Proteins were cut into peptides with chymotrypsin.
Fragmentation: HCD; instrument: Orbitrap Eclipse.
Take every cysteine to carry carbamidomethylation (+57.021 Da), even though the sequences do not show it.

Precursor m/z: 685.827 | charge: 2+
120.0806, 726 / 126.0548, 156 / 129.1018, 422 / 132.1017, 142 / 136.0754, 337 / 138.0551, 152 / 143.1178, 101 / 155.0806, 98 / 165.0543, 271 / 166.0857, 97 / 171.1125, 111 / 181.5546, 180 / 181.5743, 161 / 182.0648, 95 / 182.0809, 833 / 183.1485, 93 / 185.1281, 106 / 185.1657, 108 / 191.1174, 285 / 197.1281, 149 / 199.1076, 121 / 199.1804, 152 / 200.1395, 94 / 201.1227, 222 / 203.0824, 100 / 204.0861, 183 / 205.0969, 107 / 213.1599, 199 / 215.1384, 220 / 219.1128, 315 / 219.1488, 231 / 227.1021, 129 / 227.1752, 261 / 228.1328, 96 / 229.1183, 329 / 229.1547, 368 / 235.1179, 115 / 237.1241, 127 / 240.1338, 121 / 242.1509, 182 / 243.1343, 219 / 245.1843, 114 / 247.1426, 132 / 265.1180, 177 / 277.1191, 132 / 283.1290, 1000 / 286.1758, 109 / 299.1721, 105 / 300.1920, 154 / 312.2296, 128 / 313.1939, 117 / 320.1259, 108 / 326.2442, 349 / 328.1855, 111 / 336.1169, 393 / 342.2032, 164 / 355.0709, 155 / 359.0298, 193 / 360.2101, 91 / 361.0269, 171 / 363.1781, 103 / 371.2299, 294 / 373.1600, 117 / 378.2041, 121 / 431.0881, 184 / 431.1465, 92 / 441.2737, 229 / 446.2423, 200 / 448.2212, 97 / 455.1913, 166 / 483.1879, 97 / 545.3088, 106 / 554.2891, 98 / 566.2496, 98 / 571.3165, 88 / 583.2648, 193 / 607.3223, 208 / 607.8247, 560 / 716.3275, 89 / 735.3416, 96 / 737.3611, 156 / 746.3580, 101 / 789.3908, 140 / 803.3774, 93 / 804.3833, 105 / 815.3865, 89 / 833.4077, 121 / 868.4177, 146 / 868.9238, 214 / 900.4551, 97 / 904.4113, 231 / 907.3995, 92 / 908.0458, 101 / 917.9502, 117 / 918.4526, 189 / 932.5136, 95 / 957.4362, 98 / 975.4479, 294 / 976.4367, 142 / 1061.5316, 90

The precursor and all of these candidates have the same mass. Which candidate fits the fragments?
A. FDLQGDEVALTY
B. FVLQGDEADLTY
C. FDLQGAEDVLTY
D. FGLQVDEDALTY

D. b and y ions matched: 4 for A, 6 for B, 3 for C and 8 for D.

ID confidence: confident, 99%
Ions assigned:
- y1, 182.0809
- y2, 283.1290
- b2, 205.0969
- b4, 446.2423
- b5, 545.3088
- b7, 789.3908
- b8, 904.4113
- b9, 975.4479
- y2-H2O, 265.1180
- y3-H2O, 378.2041
- y8-H2O, 907.3995
- b9-H2O, 957.4362
- int(ALT), 286.1758
- int(GLQ), 299.1721
- F immonium, 120.0806
- Y immonium, 136.0754